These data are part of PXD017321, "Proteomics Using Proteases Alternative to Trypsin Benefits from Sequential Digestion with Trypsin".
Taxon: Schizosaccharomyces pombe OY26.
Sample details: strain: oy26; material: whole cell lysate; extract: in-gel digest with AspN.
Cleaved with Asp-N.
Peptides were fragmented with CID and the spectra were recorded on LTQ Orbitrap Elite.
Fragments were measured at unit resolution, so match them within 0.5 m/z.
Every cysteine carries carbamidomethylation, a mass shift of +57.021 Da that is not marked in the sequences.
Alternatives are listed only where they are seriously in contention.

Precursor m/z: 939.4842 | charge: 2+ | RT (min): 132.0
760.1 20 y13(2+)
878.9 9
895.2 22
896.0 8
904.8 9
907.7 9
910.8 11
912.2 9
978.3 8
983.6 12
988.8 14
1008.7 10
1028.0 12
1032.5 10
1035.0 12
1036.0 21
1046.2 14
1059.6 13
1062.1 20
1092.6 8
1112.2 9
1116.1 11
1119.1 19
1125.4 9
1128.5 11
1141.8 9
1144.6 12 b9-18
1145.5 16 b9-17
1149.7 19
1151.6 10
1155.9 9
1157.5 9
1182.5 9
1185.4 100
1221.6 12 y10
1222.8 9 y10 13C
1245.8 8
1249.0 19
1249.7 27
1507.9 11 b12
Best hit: DMLPSIYWRTPFPALA, probable
Modifications: none
Elemental formula: C90H132N20O22S
Mass error: -0.4 ppm
Share of listed intensity explained: 13%
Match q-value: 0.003
Organism: Schizosaccharomyces pombe
Neutral mass: 1876.954 Da
Residues whose order the peaks leave open: D1-L3, P4-I6, Y7-F12, P13-A16